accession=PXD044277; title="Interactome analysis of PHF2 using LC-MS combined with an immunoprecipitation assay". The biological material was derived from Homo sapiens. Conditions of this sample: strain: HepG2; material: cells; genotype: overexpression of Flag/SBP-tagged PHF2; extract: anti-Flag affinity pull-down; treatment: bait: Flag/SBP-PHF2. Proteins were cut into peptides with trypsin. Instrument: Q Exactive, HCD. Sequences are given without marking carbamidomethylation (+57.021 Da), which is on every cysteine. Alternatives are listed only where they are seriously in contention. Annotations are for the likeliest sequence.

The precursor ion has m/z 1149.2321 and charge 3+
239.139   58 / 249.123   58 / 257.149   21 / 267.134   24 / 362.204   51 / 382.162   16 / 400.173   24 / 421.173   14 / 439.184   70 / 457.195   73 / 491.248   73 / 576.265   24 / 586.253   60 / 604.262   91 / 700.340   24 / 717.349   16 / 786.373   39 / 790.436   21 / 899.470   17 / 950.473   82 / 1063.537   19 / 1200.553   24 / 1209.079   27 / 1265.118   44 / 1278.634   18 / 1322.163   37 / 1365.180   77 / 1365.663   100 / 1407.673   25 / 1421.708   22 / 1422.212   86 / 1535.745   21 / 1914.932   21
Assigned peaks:
m/z 604.262: b5
m/z 950.473: y8
m/z 1365.180: y23^2+
m/z 491.248: y4
m/z 457.195: b4
m/z 439.184: b4-H2O
m/z 586.253: b5-H2O
m/z 362.204: y3
m/z 1265.118: y21^2+
m/z 786.373: b7-H2O
m/z 1407.673: y12
m/z 576.265: a5
m/z 267.134: b2-H2O
m/z 400.173: b3
m/z 1421.708: y24^2+
m/z 257.149: a2
m/z 790.436: y7
m/z 1535.745: y13
m/z 1914.932: y16
m/z 1063.537: y9
m/z 1278.634: y11
m/z 382.162: b3-H2O
m/z 717.349: b6
Match: [Acetyl]-ELDGFLSILCNNLHELQENTICSLVESQK
Confidence in the match: 70%
Alternative assignments: none
Neutral mass: 3444.674 Da